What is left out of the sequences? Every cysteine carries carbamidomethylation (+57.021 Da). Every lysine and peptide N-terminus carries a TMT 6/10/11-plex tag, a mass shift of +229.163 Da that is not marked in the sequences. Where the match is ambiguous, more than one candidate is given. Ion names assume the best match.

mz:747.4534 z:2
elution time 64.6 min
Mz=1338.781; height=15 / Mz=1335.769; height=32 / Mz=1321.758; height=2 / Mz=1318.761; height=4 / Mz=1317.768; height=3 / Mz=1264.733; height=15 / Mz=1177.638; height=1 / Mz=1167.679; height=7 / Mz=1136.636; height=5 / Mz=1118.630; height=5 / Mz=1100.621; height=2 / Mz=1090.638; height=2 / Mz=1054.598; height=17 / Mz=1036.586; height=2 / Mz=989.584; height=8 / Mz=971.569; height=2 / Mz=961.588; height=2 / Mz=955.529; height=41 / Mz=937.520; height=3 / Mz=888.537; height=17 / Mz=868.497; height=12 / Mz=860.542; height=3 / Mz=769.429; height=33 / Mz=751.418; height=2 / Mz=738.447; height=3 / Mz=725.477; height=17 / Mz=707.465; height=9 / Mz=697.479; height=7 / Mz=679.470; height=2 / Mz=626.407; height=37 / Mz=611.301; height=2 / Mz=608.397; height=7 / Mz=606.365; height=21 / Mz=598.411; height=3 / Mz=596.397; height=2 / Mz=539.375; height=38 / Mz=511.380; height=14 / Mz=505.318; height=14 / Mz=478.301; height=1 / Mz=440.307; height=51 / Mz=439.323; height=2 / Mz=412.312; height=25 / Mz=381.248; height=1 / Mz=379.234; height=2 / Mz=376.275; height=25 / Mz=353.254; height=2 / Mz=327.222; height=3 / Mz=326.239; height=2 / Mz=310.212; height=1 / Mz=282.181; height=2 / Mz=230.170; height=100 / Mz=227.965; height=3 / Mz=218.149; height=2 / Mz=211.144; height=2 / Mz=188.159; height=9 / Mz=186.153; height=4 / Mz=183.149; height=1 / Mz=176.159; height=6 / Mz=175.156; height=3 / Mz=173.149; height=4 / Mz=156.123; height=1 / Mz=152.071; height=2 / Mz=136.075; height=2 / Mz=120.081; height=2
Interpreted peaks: 136.075 immonium Y; 230.170 intact tag; 327.222 b(1); 376.275 y(1); 412.312 a(2); 440.307 b(2); 505.318 y(2); 511.380 a(3); 539.375 b(3); 598.411 a(4); 606.365 y(3); 608.397 b(4)-H2O; 626.407 b(4); 697.479 a(5); 707.465 b(5)-H2O; 725.477 b(5); 738.447 precursor-H2O(2+); 751.418 y(4)-H2O; 769.429 y(4); 860.542 a(6); 868.497 y(5); 888.537 b(6); 937.520 y(6)-H2O; 955.529 y(6); 961.588 a(7); 971.569 b(7)-H2O; 989.584 b(7); 1036.586 y(7)-H2O; 1054.598 y(7); 1090.638 a(8); 1100.621 b(8)-H2O; 1118.630 b(8); 1167.679 y(8)
Sequence: PLVSVYTEK
Confidence: 99%
Other possibilities: none
Mods: only the fixed ones
Precursor error: +1.1 ppm
Bond coverage: 8 of 8
Residues whose order the peaks leave open: none

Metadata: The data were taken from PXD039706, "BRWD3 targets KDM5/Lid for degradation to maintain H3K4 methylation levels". Source species: Drosophila melanogaster. The sample: material: embryos; time: 18-24 h after egg laying; extract: anti-HA immunoprecipitation; mixed conditions: BRWD3-HA IP and Oregon-R control IP, 3 replicates each. Proteolysis: trypsin. Fragment spectra were generated by HCD and measured on Orbitrap Fusion.